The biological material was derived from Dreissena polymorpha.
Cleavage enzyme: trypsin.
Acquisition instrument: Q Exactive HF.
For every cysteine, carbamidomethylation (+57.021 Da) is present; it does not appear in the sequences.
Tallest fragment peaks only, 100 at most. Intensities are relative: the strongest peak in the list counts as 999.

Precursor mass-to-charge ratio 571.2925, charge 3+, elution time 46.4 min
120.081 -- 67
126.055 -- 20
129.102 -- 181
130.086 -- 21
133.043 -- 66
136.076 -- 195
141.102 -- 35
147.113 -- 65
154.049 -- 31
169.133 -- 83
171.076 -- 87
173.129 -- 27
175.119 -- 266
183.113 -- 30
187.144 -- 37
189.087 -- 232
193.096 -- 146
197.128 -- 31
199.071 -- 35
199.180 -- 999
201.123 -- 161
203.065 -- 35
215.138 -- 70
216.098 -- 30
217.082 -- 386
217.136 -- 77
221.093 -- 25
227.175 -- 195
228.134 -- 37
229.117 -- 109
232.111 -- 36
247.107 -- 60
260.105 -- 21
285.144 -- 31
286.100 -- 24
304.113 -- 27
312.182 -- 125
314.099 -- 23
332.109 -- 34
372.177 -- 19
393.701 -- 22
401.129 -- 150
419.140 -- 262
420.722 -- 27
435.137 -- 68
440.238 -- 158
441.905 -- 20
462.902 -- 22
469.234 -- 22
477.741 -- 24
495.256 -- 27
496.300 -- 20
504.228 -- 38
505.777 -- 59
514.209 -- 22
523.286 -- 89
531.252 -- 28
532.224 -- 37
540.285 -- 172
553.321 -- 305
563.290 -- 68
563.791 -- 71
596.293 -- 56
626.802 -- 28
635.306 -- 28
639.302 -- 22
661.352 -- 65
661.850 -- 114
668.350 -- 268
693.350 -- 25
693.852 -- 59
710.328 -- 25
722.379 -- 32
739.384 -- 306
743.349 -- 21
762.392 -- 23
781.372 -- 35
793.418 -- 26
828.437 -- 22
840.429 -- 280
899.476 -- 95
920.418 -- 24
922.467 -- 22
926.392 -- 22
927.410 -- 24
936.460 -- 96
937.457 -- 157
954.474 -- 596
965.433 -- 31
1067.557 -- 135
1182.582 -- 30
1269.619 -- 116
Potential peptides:
1) LISESDINTADIQHR (99%)
PTMs: none | Chemical formula: C71H118N22O27 | Calculated mass: 1710.8537 Da | Precursor mass error: +1.2 ppm | Share of listed intensity explained: 65% | Backbone bonds with an ion: 12 of 14 | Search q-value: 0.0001 | Measured neutral mass: 1710.856 Da | Order not fixed by the main ion series: S3-E4
Annotated peaks: 173.129 is int. IS-CO; 175.119 is y1; 183.113 is int. IS-H2O; 189.087 is int. SE-CO; 199.071 is int. SE-H2O; 199.180 is a2; 201.123 is int. IS; 203.065 is int. SD; 216.098 is int. NT; 217.082 is int. SE; 227.175 is b2; 228.134 is int. IN; 229.117 is int. DI; 304.113 is int. SES; 312.182 is y2; 314.099 is int. ESD-H2O; 332.109 is int. ESD; 419.140 is int. SESD; 420.722 is y7++; 440.238 is y3; 469.234 is y8-NH3++; 477.741 is y8++; 553.321 is y4; 626.802 is y11-NH3++; 635.306 is y11++; 668.350 is y5; 739.384 is y6; 743.349 is y13++; 840.429 is y7; 936.460 is y8-H2O; 937.457 is y8-NH3; 954.474 is y8; 1067.557 is y9; 1182.582 is y10; 1269.619 is y11